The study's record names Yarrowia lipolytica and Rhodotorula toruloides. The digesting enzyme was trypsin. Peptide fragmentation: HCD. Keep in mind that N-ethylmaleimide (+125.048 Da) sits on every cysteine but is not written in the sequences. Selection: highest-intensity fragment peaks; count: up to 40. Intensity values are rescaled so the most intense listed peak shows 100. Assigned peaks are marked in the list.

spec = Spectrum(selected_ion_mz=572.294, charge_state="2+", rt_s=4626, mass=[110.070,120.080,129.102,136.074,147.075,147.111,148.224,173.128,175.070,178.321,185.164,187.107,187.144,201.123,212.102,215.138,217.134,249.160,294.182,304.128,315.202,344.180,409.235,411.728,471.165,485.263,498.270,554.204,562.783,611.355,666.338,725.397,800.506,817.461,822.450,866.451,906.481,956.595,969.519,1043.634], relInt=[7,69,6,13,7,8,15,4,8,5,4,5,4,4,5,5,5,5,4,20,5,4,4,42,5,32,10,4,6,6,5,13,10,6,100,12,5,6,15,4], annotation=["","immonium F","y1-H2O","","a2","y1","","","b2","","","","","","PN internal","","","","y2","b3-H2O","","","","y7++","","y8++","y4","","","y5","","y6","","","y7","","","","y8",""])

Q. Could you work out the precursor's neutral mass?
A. 1142.573 Da = 2 × (m/z − 1.00728).

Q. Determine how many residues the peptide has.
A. Length: 10 residues.

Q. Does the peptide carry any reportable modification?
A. None to report.

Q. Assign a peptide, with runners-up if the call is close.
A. SSFPNIGFFK
Match probability: 0.99

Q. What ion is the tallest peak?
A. The ion observed at m/z 822.450 is y7. It represents the last 7 residues (PNIGFFK), charge 1+.